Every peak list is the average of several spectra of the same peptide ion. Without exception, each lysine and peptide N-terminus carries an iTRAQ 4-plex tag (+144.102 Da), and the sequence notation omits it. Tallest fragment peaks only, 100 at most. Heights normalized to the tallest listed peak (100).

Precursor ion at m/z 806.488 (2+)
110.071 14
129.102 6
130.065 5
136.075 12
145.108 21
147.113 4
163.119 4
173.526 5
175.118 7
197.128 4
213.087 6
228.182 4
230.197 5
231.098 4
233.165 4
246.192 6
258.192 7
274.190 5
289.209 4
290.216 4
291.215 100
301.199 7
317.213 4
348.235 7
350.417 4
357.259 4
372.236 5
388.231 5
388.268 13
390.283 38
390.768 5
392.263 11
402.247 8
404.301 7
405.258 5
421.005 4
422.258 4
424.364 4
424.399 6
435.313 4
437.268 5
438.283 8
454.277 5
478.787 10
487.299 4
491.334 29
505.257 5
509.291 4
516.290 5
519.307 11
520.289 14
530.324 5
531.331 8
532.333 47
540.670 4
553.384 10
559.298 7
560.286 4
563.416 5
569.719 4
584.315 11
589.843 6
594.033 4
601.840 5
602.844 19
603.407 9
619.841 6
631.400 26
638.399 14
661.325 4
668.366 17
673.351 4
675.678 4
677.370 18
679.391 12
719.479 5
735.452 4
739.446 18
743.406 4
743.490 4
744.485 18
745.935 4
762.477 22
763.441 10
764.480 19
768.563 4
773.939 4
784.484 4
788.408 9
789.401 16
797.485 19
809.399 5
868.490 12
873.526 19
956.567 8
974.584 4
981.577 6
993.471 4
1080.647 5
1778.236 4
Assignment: KDVLETFTVK
Conf.: 99%
Chemical formula: C66[13C]9H126N15[15N]3O20; Theoretical neutral mass: 1610.9609 Da; Explained intensity: 46%; Bond coverage: 8 of 9; Order not shown by the fragments: K1-D2
Matched peaks:
145.108 → cleaved tag
213.087 → int. ET-H2O
231.098 → int. ET
274.190 → y1-NH3
291.215 → y1
390.283 → y2
437.268 → b5²⁺
478.787 → b6-H2O²⁺
491.334 → y3
532.333 → b2
602.844 → b8-H2O²⁺
603.407 → a3
631.400 → b3
638.399 → y4
739.446 → y5
744.485 → b4
797.485 → precursor-H2O²⁺
868.490 → y6
873.526 → b5
956.567 → b6-H2O
974.584 → b6
981.577 → y7
1080.647 → y8

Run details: Source species: Plasmodium falciparum. The peptide ions were fragmented by HCD.